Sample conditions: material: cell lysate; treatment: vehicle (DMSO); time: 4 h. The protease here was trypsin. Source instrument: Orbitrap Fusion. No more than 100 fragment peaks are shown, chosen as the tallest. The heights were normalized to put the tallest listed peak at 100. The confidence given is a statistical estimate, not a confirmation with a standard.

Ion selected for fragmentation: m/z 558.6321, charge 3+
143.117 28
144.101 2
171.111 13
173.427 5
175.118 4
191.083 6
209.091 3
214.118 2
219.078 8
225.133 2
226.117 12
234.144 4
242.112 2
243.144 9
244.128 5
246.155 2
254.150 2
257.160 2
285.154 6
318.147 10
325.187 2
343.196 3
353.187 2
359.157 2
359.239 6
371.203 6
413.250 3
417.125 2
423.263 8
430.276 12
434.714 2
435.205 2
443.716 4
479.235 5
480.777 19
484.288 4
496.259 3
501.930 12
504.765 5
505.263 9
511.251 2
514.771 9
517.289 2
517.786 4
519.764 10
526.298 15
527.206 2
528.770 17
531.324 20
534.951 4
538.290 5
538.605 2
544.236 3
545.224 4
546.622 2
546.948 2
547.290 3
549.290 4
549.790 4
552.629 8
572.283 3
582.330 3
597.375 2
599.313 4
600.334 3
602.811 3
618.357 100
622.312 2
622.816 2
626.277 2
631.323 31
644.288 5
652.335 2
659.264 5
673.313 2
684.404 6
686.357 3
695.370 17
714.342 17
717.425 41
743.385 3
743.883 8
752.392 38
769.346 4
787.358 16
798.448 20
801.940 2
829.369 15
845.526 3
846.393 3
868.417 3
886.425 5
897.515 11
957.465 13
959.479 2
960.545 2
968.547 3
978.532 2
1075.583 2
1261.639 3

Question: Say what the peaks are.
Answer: y1 at 175.118, y2 at 246.155, y3 at 359.239, y4 at 430.276, y5 at 531.324, y6 at 618.357, y7 at 717.425, y8 at 845.526, y8^2 at 423.263, y9 at 960.545, y9^2 at 480.777, y10 at 1075.583, y10^2 at 538.290, y11^2 at 602.811, y12 at 1261.639, y12^2 at 631.323, y13^2 at 695.370, y14^2 at 752.392, y14^3 at 501.930, y15^3 at 534.951, b2 at 171.111, b3 at 285.154, b4 at 413.250, b6 at 599.313, b7 at 714.342, b8 at 829.369, b9 at 957.465, b9^2 at 479.235, b10^2 at 528.770, b11^2 at 572.283, b12^2 at 622.816, y12-H2O^2 at 622.312, y13-H2O^2 at 686.357, y14-H2O^2 at 743.385, y14-NH3^2 at 743.883, b10-H2O^2 at 519.764, a2 at 143.117, a3 at 257.160, prec-H2O^3 at 552.629, internal-VN at 214.118, internal-NK at 243.144, internal-DK at 244.128, internal-DKV at 343.196, internal-DDK at 359.157, internal-GEDD at 417.125

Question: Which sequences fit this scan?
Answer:
1) AVNKGEDDKVSTALAR | 0.99
Apparently also in the isolation window: M[Oxidation]AVNSIIHSK (2+, m/z 558.30): b2 at 219.078, y2 at 234.144, b3 at 318.147, y3 at 371.203, y4 at 484.288, y5 at 597.375, y6 at 684.404, y7 at 798.448, y8 at 897.515, y9 at 968.547